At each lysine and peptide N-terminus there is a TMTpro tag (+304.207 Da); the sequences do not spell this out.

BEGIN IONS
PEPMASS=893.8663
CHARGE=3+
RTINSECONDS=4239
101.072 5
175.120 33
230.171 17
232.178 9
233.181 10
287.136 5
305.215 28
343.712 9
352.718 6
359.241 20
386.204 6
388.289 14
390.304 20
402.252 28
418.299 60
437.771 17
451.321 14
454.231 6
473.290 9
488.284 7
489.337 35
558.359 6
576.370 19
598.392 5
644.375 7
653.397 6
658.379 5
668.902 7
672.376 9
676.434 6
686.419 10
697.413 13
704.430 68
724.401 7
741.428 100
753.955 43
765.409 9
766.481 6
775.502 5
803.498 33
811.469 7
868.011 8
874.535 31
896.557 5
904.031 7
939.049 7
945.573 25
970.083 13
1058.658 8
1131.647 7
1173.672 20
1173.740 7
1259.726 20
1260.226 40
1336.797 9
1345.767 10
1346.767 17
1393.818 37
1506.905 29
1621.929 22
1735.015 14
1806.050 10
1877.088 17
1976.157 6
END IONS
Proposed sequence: IASQVAALDLGYKPGVEAIR
Conf.: high
Chemical formula: C109[13C]14H205N27[15N]4O34 | Mass error: +5.8 ppm | Intensity explained: 74% | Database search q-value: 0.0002 | Protein match: NADH-ubiquinone oxidoreductase 75 kDa subunit, mitochondrial (Ndufs1, Q91VD9) | Position in protein: 519-538 | Precursor neutral mass: 2678.577 Da | Order not shown by the fragments: G15-V16, A18-I19
Labelled peaks: 175.120 is y1; 359.241 is y3; 488.284 is y4; 644.375 is y6; 741.428 is y7; 1173.740 is y8; 1336.797 is y9; 668.902 is y9++; 1393.818 is y10; 697.413 is y10++; 1506.905 is y11; 753.955 is y11++; 1621.929 is y12; 811.469 is y12++; 1735.015 is y13; 868.011 is y13++; 1806.050 is y14; 1877.088 is y15; 939.049 is y15++; 1976.157 is y16; 1131.647 is y19++; 418.299 is b1; 489.337 is b2; 576.370 is b3; 704.430 is b4; 803.498 is b5; 874.535 is b6; 945.573 is b7; 1058.658 is b8; 970.083 is b13++; 724.401 is y7-NH3; 558.359 is b3-H2O; 686.419 is b4-H2O; 390.304 is a1; 676.434 is a4; 775.502 is a5; 287.136 is ASQ internal; 386.204 is ASQV internal; 454.231 is PGVEA internal; 653.397 is GYK internal; 766.481 is LGYK internal; 101.072 is imm Q; 305.215 is tag ion

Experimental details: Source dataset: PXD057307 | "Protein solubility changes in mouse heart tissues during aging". The sample was sourced from Mus musculus. Tissue fractions run on short SDS gels, in-gel trypsin digestion, 18-plex TMT labeling, pooled, basic pH reverse phase fractionation, nano C18 90 min gradient, Q Exactive HF data-dependent acquisition with HCD. Recorded for this sample: material: heart tissue; fraction: 31. Digested with trypsin. The mass spectrometer used was Q Exactive HF, with HCD as the fragmentation method.